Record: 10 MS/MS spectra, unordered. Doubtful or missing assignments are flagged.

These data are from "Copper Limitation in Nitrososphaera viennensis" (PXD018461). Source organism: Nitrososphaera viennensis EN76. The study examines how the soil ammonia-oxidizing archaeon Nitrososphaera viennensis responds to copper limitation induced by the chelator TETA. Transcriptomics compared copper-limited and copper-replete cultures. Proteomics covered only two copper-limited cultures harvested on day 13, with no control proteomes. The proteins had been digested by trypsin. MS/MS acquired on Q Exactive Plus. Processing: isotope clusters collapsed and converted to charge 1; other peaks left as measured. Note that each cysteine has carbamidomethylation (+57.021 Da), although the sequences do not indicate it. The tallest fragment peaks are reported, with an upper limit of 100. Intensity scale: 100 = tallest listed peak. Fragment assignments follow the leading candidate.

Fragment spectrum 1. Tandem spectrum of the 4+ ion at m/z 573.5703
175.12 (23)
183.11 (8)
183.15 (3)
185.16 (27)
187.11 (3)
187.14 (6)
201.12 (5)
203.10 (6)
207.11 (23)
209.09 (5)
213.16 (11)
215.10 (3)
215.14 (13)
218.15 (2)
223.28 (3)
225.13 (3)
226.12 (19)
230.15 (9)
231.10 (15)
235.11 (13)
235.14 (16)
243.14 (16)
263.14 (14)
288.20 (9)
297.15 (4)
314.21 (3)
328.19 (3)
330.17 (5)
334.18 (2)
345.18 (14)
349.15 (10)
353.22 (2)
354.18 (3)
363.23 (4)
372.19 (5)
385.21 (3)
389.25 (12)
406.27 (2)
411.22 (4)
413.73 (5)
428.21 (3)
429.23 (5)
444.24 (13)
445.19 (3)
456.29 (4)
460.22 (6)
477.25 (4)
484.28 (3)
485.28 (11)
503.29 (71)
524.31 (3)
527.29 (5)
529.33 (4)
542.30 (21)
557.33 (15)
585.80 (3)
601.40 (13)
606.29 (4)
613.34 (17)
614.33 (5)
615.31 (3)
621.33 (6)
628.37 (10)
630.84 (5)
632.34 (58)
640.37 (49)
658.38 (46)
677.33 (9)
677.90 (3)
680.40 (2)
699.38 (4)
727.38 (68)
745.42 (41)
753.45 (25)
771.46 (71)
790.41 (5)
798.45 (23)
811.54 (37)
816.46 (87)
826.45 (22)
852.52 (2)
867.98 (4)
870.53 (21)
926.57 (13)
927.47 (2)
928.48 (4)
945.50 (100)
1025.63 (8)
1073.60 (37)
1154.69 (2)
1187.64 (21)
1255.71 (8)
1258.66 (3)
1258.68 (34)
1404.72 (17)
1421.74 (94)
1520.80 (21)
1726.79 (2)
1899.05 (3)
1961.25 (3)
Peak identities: 175.12 (y1) | 185.16 (int(VL-CO)) | 187.11 (int(DV-CO)) | 187.14 (int(LT-CO)) | 207.11 (int(YA-CO)) | 213.16 (int(VL)) | 215.10 (int(DV)) | 215.14 (int(LT)) | 230.15 (b2) | 235.11 (int(YA)) | 235.14 (int(VY-CO)) | 243.14 (y4-H2O++) | 263.14 (int(VY)) | 288.20 (y2) | 328.19 (int(DVL)) | 334.18 (int(VYA)) | 345.18 (b3) | 349.15 (int(YAN)) | 389.25 (y3) | 428.21 (int(ALEN)) | 429.23 (int(DVLT)) | 444.24 (b4) | 477.25 (int(YANK)) | 485.28 (y4-H2O) | 503.29 (y4) | 529.33 (a5) | 557.33 (b5) | 585.80 (y10-NH3++) | 614.33 (y5-H2O) | 615.31 (y5-NH3) | 621.33 (y11-NH3++) | 632.34 (y5) | 640.37 (b6-H2O) | 658.38 (b6) | 745.42 (y6) | 753.45 (b7-H2O) | 771.46 (b7) | 798.45 (y7-H2O) | 816.46 (y7) | 852.52 (b8-H2O) | 867.98 (y15++) | 870.53 (b8) | 928.48 (y8-NH3) | 945.50 (y8) | 1073.60 (y9) | 1187.64 (y10) | 1258.68 (y11) | 1404.72 (y12-NH3) | 1421.74 (y12) | 1520.80 (y13)
What it could be:
1) TKDVLTLVYANKEALENTIR (99%)
Modified residues: none
Monoisotopic mass: 2290.2533 Da
Cleavages seen: 18 of 19
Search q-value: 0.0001
Order not shown by the fragments: T1-K2

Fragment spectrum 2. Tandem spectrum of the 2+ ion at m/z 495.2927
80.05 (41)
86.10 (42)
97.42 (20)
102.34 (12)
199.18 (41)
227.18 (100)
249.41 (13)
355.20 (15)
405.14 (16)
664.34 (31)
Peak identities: 86.10 (imm(L/I)) | 199.18 (a2) | 227.18 (b2) | 355.20 (y3) | 664.34 (y6)
What it could be:
1) ILVPPDHAK (90%)
Modified residues: none
Monoisotopic mass: 988.5706 Da
Cleavages seen: 3 of 8
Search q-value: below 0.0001
Order not shown by the fragments: P4-D6, H7-K9

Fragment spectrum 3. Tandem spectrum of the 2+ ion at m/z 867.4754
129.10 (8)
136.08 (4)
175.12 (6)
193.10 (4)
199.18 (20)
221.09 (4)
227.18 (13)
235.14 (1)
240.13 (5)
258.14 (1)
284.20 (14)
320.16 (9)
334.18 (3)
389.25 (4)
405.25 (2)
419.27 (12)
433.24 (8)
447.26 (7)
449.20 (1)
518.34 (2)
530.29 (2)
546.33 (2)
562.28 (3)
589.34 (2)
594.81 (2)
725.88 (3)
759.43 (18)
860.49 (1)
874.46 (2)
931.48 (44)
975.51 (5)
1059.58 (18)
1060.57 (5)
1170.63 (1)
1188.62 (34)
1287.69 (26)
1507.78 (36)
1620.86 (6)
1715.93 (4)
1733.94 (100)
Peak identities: 136.08 (imm(Y)) | 175.12 (y1) | 193.10 (int(GY-CO)) | 199.18 (a2) | 221.09 (int(GY)) | 227.18 (b2) | 240.13 (int(EK-H2O)) | 258.14 (int(EK)) | 284.20 (b3) | 320.16 (int(GYV)) | 334.18 (int(IGY)) | 389.25 (y3) | 419.27 (a4) | 433.24 (int(IGYV)) | 447.26 (b4) | 449.20 (int(GYVE)) | 518.34 (a5) | 530.29 (y10++) | 546.33 (b5) | 589.34 (y5) | 594.81 (y11++) | 725.88 (y13++) | 759.43 (y7) | 860.49 (b8) | 874.46 (y8) | 931.48 (y9) | 975.51 (b9) | 1059.58 (y10) | 1188.62 (y11) | 1287.69 (y12) | 1507.78 (y14) | 1620.86 (y15) | 1733.94 (prec)
What it could be:
1) LIGYVEKGDGLAETLR (99%)
Modified residues: none
Monoisotopic mass: 1732.9359 Da
Cleavages seen: 12 of 15
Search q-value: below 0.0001
Order not shown by the fragments: G10-L11, A12-E13, T14-L15

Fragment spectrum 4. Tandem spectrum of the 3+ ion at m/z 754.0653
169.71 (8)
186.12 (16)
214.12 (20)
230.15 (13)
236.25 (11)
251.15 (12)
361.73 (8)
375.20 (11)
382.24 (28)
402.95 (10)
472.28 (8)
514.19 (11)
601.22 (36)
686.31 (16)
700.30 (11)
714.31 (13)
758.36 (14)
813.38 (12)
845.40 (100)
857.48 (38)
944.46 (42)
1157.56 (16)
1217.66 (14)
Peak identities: 186.12 (int(VN-CO)) | 214.12 (int(VN)) | 230.15 (b2) | 251.15 (int(HI)) | 375.20 (int(VQF)) | 382.24 (y3) | 472.28 (b4) | 758.36 (y7) | 845.40 (y8) | 857.48 (b8) | 944.46 (y9) | 1157.56 (y11) | 1217.66 (b11)
What it could be:
1) TKELASVQFVNVVSGGMMHIL (90%)
Modified residues: none
Monoisotopic mass: 2259.1755 Da
Cleavages seen: 9 of 20
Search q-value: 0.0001
Order not shown by the fragments: T1-K2, E3-L4, A5-Q8, F9-V10, G15-M18, H19-L21

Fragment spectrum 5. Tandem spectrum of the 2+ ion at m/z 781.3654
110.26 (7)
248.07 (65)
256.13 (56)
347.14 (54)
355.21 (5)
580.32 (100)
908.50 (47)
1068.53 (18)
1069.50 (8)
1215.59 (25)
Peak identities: 248.07 (b2) | 347.14 (b3) | 355.21 (y3) | 580.32 (y5) | 908.50 (y9) | 1068.53 (y10) | 1215.59 (y11)
What it could be:
1) SCVFCGASIPQHAK (90%)
Modified residues: only the fixed ones
Monoisotopic mass: 1560.7177 Da
Cleavages seen: 6 of 13
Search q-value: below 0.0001
Order not shown by the fragments: S1-C2, G6-I9, P10-Q11, H12-K14

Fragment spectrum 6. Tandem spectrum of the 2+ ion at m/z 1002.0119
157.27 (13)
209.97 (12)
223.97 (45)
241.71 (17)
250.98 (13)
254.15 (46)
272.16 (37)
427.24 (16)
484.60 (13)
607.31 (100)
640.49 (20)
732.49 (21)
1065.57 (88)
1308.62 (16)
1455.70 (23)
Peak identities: 254.15 (b3-H2O) | 272.16 (b3) | 607.31 (y5) | 1065.57 (y9) | 1455.70 (y13)
What it could be:
1) LSALYFDGAPFTLPFTDK (60%)
2) something else (40%)

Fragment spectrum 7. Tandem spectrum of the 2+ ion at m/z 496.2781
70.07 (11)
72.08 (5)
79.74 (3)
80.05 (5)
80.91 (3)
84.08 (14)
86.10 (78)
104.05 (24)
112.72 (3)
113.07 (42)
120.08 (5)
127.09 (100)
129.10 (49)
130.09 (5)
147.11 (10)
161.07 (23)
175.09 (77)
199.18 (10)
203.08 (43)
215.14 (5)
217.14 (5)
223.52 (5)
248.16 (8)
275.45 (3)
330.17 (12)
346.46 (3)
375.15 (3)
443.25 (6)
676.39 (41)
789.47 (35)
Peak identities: 72.08 (imm(V)) | 84.08 (imm(K-NH3)) | 86.10 (imm(L/I)) | 104.05 (imm(M)) | 129.10 (y1-H2O) | 130.09 (y1-NH3) | 147.11 (y1) | 175.09 (a2) | 203.08 (b2) | 215.14 (int(LT)) | 248.16 (y2) | 330.17 (int(TLD)) | 443.25 (int(LTLD)) | 676.39 (y6) | 789.47 (y7)
What it could be:
1) AMLTLDVTK (99%)
Modified residues: none
Monoisotopic mass: 990.5420 Da
Cleavages seen: 4 of 8
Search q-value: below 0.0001
Order not shown by the fragments: A1-M2, T4-V7

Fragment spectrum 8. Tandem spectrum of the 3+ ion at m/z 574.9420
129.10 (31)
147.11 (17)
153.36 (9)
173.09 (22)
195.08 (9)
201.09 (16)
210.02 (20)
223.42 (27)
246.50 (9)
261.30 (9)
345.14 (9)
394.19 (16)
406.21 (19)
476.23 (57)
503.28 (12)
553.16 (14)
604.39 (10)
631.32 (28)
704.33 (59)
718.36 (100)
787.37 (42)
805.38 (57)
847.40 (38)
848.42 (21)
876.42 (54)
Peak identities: 129.10 (y1-H2O) | 147.11 (y1) | 173.09 (int(TA)) | 201.09 (int(AE)) | 394.19 (b7-H2O++) | 406.21 (y3) | 476.23 (b4) | 631.32 (y6) | 704.33 (b6) | 718.36 (y7) | 787.37 (b7-H2O) | 805.38 (b7) | 847.40 (y8) | 848.42 (a8) | 876.42 (b8)
What it could be:
1) RGFDVETAESGPACVK (99%)
Modified residues: only the fixed ones
Monoisotopic mass: 1721.8043 Da
Cleavages seen: 8 of 15
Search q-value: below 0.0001
Order not shown by the fragments: R1-D4, V5-E6, G11-A13, C14-V15

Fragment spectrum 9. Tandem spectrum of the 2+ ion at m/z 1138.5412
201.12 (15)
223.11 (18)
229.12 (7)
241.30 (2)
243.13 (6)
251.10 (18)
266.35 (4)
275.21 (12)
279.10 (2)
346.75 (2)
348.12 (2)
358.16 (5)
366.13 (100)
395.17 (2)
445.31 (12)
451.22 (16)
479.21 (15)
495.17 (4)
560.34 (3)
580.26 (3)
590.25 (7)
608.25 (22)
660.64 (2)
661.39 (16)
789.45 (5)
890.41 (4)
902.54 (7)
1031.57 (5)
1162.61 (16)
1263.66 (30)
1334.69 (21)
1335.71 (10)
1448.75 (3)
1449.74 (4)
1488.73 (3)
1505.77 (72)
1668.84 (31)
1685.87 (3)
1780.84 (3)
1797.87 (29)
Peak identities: 201.12 (int(DI-CO)) | 223.11 (a2) | 229.12 (int(DI)) | 243.13 (int(IE)) | 251.10 (b2) | 275.21 (y2) | 279.10 (int(YD)) | 348.12 (b3-H2O) | 358.16 (int(DIE)) | 366.13 (b3) | 445.31 (y4) | 451.22 (a4) | 479.21 (b4) | 560.34 (y5) | 580.26 (a5) | 590.25 (b5-H2O) | 608.25 (b5) | 661.39 (y6) | 789.45 (y7) | 902.54 (y8) | 1031.57 (y9) | 1162.61 (y10) | 1263.66 (y11) | 1334.69 (y12) | 1448.75 (y13) | 1488.73 (y14-NH3) | 1505.77 (y14) | 1668.84 (y15) | 1780.84 (y16-NH3) | 1797.87 (y16)
What it could be:
1) SYDIEYGNATMELQTDAVKK (99%)
Modified residues: none
Monoisotopic mass: 2275.0678 Da
Cleavages seen: 16 of 19
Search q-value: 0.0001
Order not shown by the fragments: S1-Y2, A17-V18

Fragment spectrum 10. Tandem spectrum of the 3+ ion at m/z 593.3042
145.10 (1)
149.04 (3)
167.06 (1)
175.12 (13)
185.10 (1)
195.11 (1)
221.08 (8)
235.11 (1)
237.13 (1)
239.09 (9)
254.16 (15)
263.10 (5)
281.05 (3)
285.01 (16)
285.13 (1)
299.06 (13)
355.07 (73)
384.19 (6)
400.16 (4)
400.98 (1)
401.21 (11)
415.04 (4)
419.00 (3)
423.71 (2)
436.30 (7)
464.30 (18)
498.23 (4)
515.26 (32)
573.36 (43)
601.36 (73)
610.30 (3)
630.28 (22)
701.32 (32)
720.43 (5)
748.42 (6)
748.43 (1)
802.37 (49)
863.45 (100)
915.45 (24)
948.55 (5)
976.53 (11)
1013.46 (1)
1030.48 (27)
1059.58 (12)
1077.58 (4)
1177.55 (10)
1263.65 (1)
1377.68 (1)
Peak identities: 175.12 (y1) | 235.11 (int(FD-CO)) | 237.13 (b2-NH3) | 254.16 (b2) | 263.10 (int(FD)) | 285.13 (int(HF)) | 384.19 (y3-NH3) | 400.16 (int(HFD)) | 401.21 (y3) | 423.71 (b7-NH3++) | 436.30 (a4) | 464.30 (b4) | 498.23 (y4-NH3) | 515.26 (y4) | 573.36 (a5) | 601.36 (b5) | 610.30 (int(PIHFD)) | 630.28 (y5) | 701.32 (y6) | 720.43 (a6) | 748.42 (b6) | 802.37 (y7) | 863.45 (b7) | 915.45 (y8) | 948.55 (a8) | 976.53 (b8) | 1013.46 (y9-NH3) | 1030.48 (y9) | 1059.58 (b9-H2O) | 1077.58 (b9) | 1177.55 (y10) | 1263.65 (b11) | 1377.68 (b12)
What it could be:
1) PRPIHFDLTADNPER (99%)
Modified residues: none
Monoisotopic mass: 1776.8907 Da
Cleavages seen: 11 of 14
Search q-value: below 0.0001
Order not shown by the fragments: P1-R2, P3-I4, P13-E14